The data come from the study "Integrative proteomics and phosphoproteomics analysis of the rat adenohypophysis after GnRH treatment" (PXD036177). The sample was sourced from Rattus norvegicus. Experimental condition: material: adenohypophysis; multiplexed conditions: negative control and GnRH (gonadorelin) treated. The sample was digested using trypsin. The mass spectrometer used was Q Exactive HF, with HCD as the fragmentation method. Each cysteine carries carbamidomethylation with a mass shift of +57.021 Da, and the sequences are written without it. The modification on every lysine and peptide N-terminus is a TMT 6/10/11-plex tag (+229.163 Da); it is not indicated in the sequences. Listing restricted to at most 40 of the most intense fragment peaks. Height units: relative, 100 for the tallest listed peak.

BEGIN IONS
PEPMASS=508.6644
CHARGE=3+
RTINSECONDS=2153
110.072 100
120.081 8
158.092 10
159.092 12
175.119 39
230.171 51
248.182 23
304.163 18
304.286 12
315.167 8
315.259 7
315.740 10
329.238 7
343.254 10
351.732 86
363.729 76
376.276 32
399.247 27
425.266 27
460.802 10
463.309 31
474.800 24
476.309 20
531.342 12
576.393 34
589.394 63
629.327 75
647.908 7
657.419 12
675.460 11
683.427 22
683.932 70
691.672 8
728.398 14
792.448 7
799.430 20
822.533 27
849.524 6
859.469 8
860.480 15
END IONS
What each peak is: y1 +K at 376.276, y2 +S at 463.309, y3 +L at 576.393, y4 +V at 675.460, y5 +F at 822.533, b2^2+ +KD at 351.732, b3 +F at 849.524, b3^2+ at 425.266, b4^2+ +V at 474.800, b5^2+ +L at 531.342, imm. F at 120.081, tag ion at 230.171
ID: KDFVLSK (0.99)
Formula: C63[13C]12H125N12[15N]3O17 | Theoretical neutral mass: 1522.9691 Da | Error: +1.5 ppm | Intensity explained: 33% | Backbone bonds with an ion: 5 of 6 | Protein: E3 ubiquitin-protein ligase RNF114 (Rnf114, Q6J2U6) | Taxon: Rattus norvegicus | Order taken from the database: K1-D2